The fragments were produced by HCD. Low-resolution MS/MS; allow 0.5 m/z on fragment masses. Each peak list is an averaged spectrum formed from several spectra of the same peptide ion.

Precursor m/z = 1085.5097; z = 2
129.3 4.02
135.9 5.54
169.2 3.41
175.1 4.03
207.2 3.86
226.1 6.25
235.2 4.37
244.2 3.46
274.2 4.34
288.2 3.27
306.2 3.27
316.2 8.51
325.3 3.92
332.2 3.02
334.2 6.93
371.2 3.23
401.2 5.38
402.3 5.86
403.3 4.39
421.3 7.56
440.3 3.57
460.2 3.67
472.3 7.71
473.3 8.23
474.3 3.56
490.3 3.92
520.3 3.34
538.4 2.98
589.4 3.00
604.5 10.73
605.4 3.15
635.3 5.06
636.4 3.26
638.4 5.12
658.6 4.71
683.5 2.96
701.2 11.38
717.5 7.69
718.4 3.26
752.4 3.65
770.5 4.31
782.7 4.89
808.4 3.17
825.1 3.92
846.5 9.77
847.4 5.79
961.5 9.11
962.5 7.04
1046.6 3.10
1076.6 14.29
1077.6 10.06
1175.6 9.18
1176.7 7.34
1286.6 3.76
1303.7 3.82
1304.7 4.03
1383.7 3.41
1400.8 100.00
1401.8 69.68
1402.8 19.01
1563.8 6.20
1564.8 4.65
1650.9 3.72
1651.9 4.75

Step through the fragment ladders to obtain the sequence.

The 2+ precursor ion, m/z 1085.5097, has neutral mass 2169.005 Da.

The y series is read from the C-terminus and starts from water plus a proton (19.018):
y1 175.1: +156.1 = R
y2 274.2: +99.1 = V
y3 402.3: +128.1 = K/Q
y4 473.3: +71.0 = A
y5 604.5: +131.2 = M
y6 717.5: +113.0 = L/I
y7 846.5: +129.0 = E
y8 961.5: +115.0 = D
y10 1175.6: +214.1 = a gap that may be D + V, or L/I + T (this step gives no order)
y11 1303.7: +128.1 = K/Q
y12 1400.8: +97.1 = P
y13 1563.8: +163.0 = Y
y14 1650.9: +87.1 = S
Interval from the last y ion to the full peptide (MH+): 519.1 = an unassigned stretch

Series: b; read from: N-terminus; start: a proton (1.007):
b? 334.2: +333.2 = a gap that may be F + W, or M(+15.99) + W (this step gives no order)
b? 520.3: +186.1 = a gap that may be W, or A + D, or E + G, or S + V (this step gives no order)
b? 770.5: +250.2 = a gap that may be C + F, or C + M(+15.99), or H + L/I, or S + Y (this step gives no order)

Combined: (333.2 Da)(186.1 Da)SYP(K/Q)(214.1 Da)DELMA(K/Q)VR. These steps give only the mass of each gap. Each L may be isoleucine.

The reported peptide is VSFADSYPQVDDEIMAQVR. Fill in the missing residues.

333.2 = VSF (calculated 333.169)
186.1 = AD (calculated 186.064)
214.1 = VD (calculated 214.095)
The whole peptide comes to 2169.005 Da, against 2169.005 measured.

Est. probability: 99%
Peak labels:
y1: 175.1
y2: 274.2
y3: 402.3
y4: 473.3
y5: 604.5
y6: 717.5
y7: 846.5
y8: 961.5
y10: 1175.6
y11: 1303.7
y12: 1400.8
y12(2+): 701.2
y13: 1563.8
y14: 1650.9
b3: 334.2
b5: 520.3
b7: 770.5
y11-NH3: 1286.6
y12-NH3: 1383.7
b2-H2O: 169.2
b3-H2O: 316.2
b6-H2O: 589.4
b7-H2O: 752.4
a3: 306.2
y4+i: 474.3
y5+i: 605.4
y6+i: 718.4
y7+i: 847.4
y8+i: 962.5
y10+i: 1176.7
y12+i: 1401.8
y13+i: 1564.8
y14+i: 1651.9